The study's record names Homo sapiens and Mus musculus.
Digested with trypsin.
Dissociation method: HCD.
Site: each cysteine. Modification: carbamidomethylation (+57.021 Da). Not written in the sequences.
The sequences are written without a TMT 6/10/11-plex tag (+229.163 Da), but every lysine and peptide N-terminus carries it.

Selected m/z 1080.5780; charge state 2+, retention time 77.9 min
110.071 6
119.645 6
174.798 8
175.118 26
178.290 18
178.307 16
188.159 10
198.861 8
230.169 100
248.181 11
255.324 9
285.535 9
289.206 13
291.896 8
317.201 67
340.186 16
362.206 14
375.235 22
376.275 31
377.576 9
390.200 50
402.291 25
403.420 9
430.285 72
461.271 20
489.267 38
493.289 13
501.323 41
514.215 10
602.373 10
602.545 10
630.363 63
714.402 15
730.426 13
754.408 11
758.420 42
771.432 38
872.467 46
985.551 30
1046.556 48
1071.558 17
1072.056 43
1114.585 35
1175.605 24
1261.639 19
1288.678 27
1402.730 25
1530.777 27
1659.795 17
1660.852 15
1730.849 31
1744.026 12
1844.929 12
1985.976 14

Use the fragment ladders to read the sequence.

The neutral mass calculated from the precursor m/z 1080.5780 and charge 2+ is 2159.141 Da.

Reading the y ions from the C-terminus, with water plus a proton (19.018) as the start:
y1 175.118: +156.100 = R
y3 375.235: +200.117 = a gap, perhaps L/I + S, or T + V
y 714.402: +339.167 = a gap that this step does not resolve
y 771.432: +57.030 = G
y 1046.556: +275.124 = a gap, perhaps F + Q
y 1175.605: +129.049 = E
y 1288.678: +113.073 = L/I
y 1402.730: +114.052 = N
y 1530.777: +128.047 = Q
y 1730.849: +200.072 = a gap, perhaps A + E
Gap between the last y ion and the whole peptide (MH+): 429.30 = a gap that this step does not resolve

b series, reading in from the N-terminus, initial value a proton (1.007):
b1 317.201: +316.194 = S with the terminal +229.16
b2 430.285: +113.084 = L/I
b3 501.323: +71.038 = A
b4 630.363: +129.040 = E
b5 758.420: +128.057 = Q
b6 872.467: +114.047 = N
b7 985.551: +113.084 = L/I
b8 1114.585: +129.034 = E
b9 1261.639: +147.054 = F

From b 1261.639, y 771.432 and the neutral mass: 128.09 = Q

So far the sequence reads SLAEQNLEFQG(339.167 Da)(200.117 Da)R, with masses in place of the unread parts. Leu and Ile weigh the same, so both are written L.

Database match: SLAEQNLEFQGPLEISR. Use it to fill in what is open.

PLE weighs 339.179, for the gap of 339.167.
IS weighs 200.116, for the gap of 200.117.
Its calculated mass is 2159.143 Da, and the precursor gives 2159.141.

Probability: 99%
Fragment assignments: y1 = 175.118; cleaved tag = 230.169; a1 = 289.206; b1 = 317.201; internal PLE = 340.186; y3 = 375.235; internal LEF = 390.200; a2 = 402.291; b2 = 430.285; b3 = 501.323; a4 = 602.373; b4 = 630.363; y6 = 714.402; a5 = 730.426; y7-NH3 = 754.408; b5 = 758.420; y7 = 771.432; b6 = 872.467; b7 = 985.551; y9 = 1046.556; precursor-H2O(2+) = 1071.558; precursor-NH3(2+) = 1072.056; b8 = 1114.585; y10 = 1175.605; b9 = 1261.639; y11 = 1288.678; y12 = 1402.730; y13 = 1530.777; y15 = 1730.849